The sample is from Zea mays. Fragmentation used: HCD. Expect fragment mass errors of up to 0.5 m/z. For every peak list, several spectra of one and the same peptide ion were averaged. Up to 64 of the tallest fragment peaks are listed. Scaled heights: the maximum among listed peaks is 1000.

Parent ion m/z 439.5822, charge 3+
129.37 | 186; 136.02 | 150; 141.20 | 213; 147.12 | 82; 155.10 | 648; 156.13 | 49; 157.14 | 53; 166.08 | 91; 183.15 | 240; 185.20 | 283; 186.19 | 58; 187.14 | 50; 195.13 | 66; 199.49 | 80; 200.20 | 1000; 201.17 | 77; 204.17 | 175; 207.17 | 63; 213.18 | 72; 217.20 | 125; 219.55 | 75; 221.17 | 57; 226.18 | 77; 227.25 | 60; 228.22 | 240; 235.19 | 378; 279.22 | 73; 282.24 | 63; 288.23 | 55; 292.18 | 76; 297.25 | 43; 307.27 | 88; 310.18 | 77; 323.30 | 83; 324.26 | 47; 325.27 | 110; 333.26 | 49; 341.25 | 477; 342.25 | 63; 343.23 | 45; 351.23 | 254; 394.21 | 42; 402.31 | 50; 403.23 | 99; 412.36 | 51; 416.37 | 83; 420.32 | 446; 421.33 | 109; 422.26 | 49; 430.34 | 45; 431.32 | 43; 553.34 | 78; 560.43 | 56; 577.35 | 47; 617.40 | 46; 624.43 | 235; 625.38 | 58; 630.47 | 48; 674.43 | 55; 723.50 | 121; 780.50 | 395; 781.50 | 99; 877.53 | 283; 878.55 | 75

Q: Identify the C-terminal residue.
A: Lysine (K)

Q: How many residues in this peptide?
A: Residues: 13.

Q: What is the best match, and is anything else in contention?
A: NILVPGVADPHGK
Confidence: confident, 99%

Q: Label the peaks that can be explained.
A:
* 200.20 = a2
* 341.25 = y3 or b3
* 420.32 = y4-H2O
* 780.50 = y8
* 877.53 = y9
* 228.22 = b2
* 624.43 = y6
* 204.17 = y2
* 723.50 = y7
* 781.50 = y8 isotope
* 323.30 = b3-H2O or y3-H2O
* 147.12 = y1
* 553.34 = y5
* 878.55 = y9 isotope
* 625.38 = y6 isotope
* 412.36 = a4

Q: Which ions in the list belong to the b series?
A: b2.

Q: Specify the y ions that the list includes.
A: y1, y2, y5, y6, y7, y8 and y9.

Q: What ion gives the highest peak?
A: The ion a2 accounts for m/z 200.20: the first 2 residues (NI), charge 1+, minus CO.

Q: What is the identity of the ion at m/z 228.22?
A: The peak at m/z 228.22 comes from b2, that is, the first 2 residues (NI), charge 1+.